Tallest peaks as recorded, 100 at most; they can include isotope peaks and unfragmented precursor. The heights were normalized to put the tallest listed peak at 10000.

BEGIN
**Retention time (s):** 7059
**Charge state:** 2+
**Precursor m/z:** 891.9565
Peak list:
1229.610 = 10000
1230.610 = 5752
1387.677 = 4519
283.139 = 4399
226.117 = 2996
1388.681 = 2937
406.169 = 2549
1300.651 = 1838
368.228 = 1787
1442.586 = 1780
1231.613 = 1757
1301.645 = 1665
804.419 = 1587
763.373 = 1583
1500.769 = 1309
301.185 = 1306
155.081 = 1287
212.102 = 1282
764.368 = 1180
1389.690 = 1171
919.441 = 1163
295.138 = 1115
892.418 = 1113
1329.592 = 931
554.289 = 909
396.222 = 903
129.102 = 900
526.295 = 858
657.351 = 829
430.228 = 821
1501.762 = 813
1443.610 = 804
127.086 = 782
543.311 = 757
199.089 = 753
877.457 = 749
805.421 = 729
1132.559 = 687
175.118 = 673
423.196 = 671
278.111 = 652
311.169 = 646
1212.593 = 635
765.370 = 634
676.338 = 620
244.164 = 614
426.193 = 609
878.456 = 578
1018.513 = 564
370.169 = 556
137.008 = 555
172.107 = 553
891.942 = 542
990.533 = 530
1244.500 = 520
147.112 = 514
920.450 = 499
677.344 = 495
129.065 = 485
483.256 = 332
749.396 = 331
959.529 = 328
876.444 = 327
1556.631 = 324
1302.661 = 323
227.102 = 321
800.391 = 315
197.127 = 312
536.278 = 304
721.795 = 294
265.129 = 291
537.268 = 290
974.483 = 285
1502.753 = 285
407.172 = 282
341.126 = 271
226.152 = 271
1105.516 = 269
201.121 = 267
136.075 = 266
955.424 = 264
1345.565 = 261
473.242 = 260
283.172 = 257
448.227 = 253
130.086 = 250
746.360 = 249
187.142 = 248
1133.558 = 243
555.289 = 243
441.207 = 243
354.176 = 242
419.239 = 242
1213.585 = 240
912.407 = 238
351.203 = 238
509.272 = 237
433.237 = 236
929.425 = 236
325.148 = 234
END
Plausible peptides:
  GPQISAPNVDFNLEGPK [99%]
Modified residues: none
Explained intensity: 69%
Cleavages seen: 15 of 16
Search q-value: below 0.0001
Precursor neutral mass: 1781.898 Da
Annotated peaks:
- y(1)+, 147.112
- y(2)+, 244.164
- y(3)+, 301.185
- y(4)+, 430.228
- y(5)+, 543.311
- y(6)+, 657.351
- y(7)+, 804.419
- y(8)+, 919.441
- y(9)+, 1018.513
- y(10)+, 1132.559
- y(11)+, 1229.610
- y(12)+, 1300.651
- y(13)+, 1387.677
- y(14)+, 1500.769
- b(2)+, 155.081
- b(3)+, 283.139
- b(4)+, 396.222
- b(5)+, 483.256
- b(6)+, 554.289
- y(1)-H2O+, 129.102
- y(1)-NH3+, 130.086
- y(2)-H2O+, 226.152
- y(11)-NH3+, 1212.593
- b(3)-H2O+, 265.129
- b(6)-H2O+, 536.278
- b(6)-NH3+, 537.268
- a(2)+, 127.086
- a(4)+, 368.228
- a(6)+, 526.295
- int. IS, 201.121
- int. PN, 212.102
- int. PQ, 226.117
- int. PNV, 311.169
- int. SAPN, 370.169
- int. PNVD, 426.193
- b(6)+ 13C, 555.289
- y(7)+ 13C, 805.421
- y(8)+ 13C, 920.450
- y(10)+ 13C, 1133.558
- y(11)-NH3+ 13C, 1213.585
- y(11)+ 13C, 1230.610
- y(11)+ 13C2, 1231.613
- y(12)+ 13C, 1301.645
- y(13)+ 13C, 1388.681
- y(13)+ 13C2, 1389.690
- y(14)+ 13C, 1501.762
- y(14)+ 13C2, 1502.753

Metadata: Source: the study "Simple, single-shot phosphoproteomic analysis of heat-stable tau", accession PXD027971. Species listed for the study: Macaca mulatta and Rattus norvegicus. Sample details: material: dorsolateral prefrontal cortex; time: 15.5 years of age; age group: young; extract: heat-stable fraction, total lysate (unenriched). Digested with trypsin. Run on Q Exactive.